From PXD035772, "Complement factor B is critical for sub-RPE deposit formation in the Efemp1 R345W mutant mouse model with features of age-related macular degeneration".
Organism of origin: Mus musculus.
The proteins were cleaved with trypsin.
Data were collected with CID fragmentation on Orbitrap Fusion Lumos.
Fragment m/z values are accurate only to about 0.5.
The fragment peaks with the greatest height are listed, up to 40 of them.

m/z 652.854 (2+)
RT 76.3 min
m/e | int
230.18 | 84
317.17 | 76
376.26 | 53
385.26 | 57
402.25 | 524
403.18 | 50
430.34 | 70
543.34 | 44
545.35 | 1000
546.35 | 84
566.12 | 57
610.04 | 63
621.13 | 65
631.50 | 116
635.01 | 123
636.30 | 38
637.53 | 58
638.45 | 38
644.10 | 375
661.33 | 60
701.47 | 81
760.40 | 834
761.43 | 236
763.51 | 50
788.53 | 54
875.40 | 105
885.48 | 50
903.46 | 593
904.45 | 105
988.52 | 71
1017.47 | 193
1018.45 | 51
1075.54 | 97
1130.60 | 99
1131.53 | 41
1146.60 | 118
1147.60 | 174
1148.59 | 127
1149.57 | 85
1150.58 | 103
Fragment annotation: y6 = 661.33; y7 = 760.40; y8 = 875.40; y9 = 988.52; b1 = 317.17; b2 = 430.34; b3 = 545.35; b5 = 701.47; b6 = 788.53; b7 = 903.46; b8 = 1017.47; b9 = 1130.60; y3-NH3 = 385.26; b7-H2O = 885.48; y3 or a2 = 402.25; parent-H2O²⁺ = 644.10; b3 isotope = 546.35; y7 isotope = 761.43; b7 isotope = 904.45; b8 isotope = 1018.45; b9 isotope = 1131.53
Possible sequences:
#1 [+229.1629]-SLDVGSDNIR (0.99)
Chemical formula: C51[13C]4H94N15[15N]O20
Calculated mass: 1303.6935 Da
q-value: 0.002
Protein: Collagen alpha-3(VI) chain (Col6a3, E9PWQ3)
Residues: 667-676
Cleavage: one end was not made by the enzyme
Stretches of unproven order: none